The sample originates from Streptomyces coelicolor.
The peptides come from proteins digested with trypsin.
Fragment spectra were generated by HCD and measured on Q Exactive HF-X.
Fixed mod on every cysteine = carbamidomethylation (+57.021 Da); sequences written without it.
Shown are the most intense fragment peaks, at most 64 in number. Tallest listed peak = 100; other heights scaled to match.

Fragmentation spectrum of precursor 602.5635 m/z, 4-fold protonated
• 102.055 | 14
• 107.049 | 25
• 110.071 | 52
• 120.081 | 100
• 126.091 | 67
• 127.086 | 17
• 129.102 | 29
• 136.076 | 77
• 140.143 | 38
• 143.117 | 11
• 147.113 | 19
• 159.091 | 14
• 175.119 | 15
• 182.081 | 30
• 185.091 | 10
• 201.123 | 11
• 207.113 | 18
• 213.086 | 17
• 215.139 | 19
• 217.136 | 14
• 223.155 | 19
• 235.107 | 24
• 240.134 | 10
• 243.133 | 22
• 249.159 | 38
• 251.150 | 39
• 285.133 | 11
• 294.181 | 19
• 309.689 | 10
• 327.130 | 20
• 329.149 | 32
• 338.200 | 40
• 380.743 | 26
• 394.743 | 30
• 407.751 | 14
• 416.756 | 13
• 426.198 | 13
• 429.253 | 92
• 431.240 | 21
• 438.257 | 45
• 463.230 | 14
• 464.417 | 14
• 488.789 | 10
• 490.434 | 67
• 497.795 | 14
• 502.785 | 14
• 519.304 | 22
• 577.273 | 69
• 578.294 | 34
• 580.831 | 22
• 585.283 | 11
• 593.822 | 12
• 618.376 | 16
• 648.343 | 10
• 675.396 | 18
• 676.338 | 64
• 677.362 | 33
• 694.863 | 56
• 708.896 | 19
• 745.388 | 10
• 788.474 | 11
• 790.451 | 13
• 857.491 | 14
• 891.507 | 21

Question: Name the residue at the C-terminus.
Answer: Lysine [K].

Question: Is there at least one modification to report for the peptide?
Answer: The answer is yes: acetylation on K13.

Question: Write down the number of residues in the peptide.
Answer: 20 residues.

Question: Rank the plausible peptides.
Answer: HLPDNVLETPDDK(ac)TIVFHFK
Assignment confidence: firm

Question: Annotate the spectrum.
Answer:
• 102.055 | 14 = imm(E)
• 107.049 | 25 = unassigned
• 110.071 | 52 = imm(H)
• 120.081 | 100 = imm(F)
• 126.091 | 67 = imm(K(ac)-NH3)
• 127.086 | 17 = unassigned
• 129.102 | 29 = y1-H2O
• 136.076 | 77 = unassigned
• 140.143 | 38 = unassigned
• 143.117 | 11 = imm(K(ac))
• 147.113 | 19 = y1
• 159.091 | 14 = unassigned
• 175.119 | 15 = unassigned
• 182.081 | 30 = unassigned
• 185.091 | 10 = unassigned
• 201.123 | 11 = unassigned
• 207.113 | 18 = unassigned
• 213.086 | 17 = unassigned
• 215.139 | 19 = unassigned
• 217.136 | 14 = unassigned
• 223.155 | 19 = a2
• 235.107 | 24 = unassigned
• 240.134 | 10 = unassigned
• 243.133 | 22 = unassigned
• 249.159 | 38 = unassigned
• 251.150 | 39 = b2
• 285.133 | 11 = unassigned
• 294.181 | 19 = y2
• 309.689 | 10 = unassigned
• 327.130 | 20 = int. PDN
• 329.149 | 32 = unassigned
• 338.200 | 40 = unassigned
• 380.743 | 26 = unassigned
• 394.743 | 30 = unassigned
• 407.751 | 14 = unassigned
• 416.756 | 13 = unassigned
• 426.198 | 13 = int. PDNV
• 429.253 | 92 = unassigned
• 431.240 | 21 = y3
• 438.257 | 45 = unassigned
• 463.230 | 14 = b4
• 464.417 | 14 = unassigned
• 488.789 | 10 = unassigned
• 490.434 | 67 = unassigned
• 497.795 | 14 = unassigned
• 502.785 | 14 = unassigned
• 519.304 | 22 = unassigned
• 577.273 | 69 = b5
• 578.294 | 34 = unassigned
• 580.831 | 22 = unassigned
• 585.283 | 11 = unassigned
• 593.822 | 12 = unassigned
• 618.376 | 16 = unassigned
• 648.343 | 10 = a6
• 675.396 | 18 = unassigned
• 676.338 | 64 = b6
• 677.362 | 33 = unassigned
• 694.863 | 56 = y11++
• 708.896 | 19 = unassigned
• 745.388 | 10 = y12++
• 788.474 | 11 = unassigned
• 790.451 | 13 = unassigned
• 857.491 | 14 = unassigned
• 891.507 | 21 = y7

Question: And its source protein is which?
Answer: BldKB, putative ABC transport system lipoprotein (bldKB, Q93IU2), residues 202 to 221.

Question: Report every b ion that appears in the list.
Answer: b2, b4, b5 and b6.

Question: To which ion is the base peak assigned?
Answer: The signal at m/z 120.081 is annotated imm(F): the immonium ion of phenylalanine.

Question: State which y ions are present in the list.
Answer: y1, y2, y3, y7, y11 and y12.